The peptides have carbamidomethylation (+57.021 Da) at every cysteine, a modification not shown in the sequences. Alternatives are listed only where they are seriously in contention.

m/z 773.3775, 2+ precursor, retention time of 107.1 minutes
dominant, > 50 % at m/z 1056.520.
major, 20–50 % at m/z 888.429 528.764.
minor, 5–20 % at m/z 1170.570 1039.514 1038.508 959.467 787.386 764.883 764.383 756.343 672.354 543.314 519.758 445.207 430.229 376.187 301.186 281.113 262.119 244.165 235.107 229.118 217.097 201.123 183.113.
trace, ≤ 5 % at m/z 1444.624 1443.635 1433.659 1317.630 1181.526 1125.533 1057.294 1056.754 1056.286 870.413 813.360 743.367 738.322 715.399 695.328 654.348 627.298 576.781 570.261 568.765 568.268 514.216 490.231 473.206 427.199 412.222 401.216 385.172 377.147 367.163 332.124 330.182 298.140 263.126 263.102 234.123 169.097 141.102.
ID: LDFNPATDELEGPK
Confidence: 99%
PTMs: none; Elemental formula: C68H104N16O25; Theoretical neutral mass: 1544.7359 Da; Mass error: +3.0 ppm; Explained intensity: 79%
Identified fragments: internal PA-CO (141.102), internal PA (169.097), a2 (201.123), b2 (229.118), internal FN-CO (234.123), internal DF-CO (235.107), y2 (244.165), internal FN (262.119), internal DF (263.102), y3 (301.186), b3 (376.187), internal DFN (377.147), internal PATD (385.172), y4-H2O (412.222), y4 (430.229), b4-NH3 (473.206), b4 (490.231), internal PATDE (514.216), y10-H2O 2+ (519.758), y10 2+ (528.764), y5 (543.314), b5-NH3 (570.261), y11-H2O 2+ (576.781), internal PATDEL (627.298), y6-H2O (654.348), y6 (672.354), y7 (787.386), y8-H2O (870.413), y8 (888.429), y9 (959.467), y10-H2O (1038.508), y10-H2O 13C (1039.514), y10 (1056.520), y11 (1170.570), y12 (1317.630)

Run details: The sample: organism: Bdellovibrio bacteriovorus; material: cells; extract: whole cell extract; method: Q Exactive, HCD, 120 min gradient. The enzyme used for digestion was trypsin. The method of fragmentation was HCD.